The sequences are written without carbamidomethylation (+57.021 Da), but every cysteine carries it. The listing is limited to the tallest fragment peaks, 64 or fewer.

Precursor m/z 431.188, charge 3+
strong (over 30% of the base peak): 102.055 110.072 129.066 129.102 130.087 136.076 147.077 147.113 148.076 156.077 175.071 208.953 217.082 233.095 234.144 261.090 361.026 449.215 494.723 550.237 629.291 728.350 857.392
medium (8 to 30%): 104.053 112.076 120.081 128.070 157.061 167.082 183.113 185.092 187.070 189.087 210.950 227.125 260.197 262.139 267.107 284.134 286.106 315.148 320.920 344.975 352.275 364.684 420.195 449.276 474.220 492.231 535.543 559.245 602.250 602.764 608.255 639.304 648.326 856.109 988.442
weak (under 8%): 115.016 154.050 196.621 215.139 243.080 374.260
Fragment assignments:
102.06: imm. E
104.05: imm. M
110.07: imm. H
129.10: y1-H2O+
130.09: y1-NH3+
147.08: a2+
147.11: y1+
157.06: b2-H2O+
175.07: b2+
189.09: int. SE-CO
217.08: int. SE
233.10: int. EM-CO
234.14: y2+
243.08: int. EM-H2O
261.09: int. EM
267.11: int. HE
286.11: b3-H2O+
315.15: y5++
364.68: y6++
420.20: y7-H2O++
474.22: y4-H2O+
492.23: y4+
494.72: y8++
550.24: y9-H2O++
559.25: y9++
602.76: y10++
629.29: y5+
728.35: y6+
857.39: y7+
988.44: y8+
Shortlist:
#1 SSEMEVHEESK: almost certain, 99%
Modifications: none | Molecular formula: C51H82N14O23S | Matched intensity: 65% | Bonds covered: 9 of 10 | Neutral mass: 1290.542 Da

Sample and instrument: Species sampled: Homo sapiens. The sample: material: colorectal tissue, microdissected cells (FFPE); clinical group: cancer. For digestion, trypsin was used. Fragment ions were generated by HCD.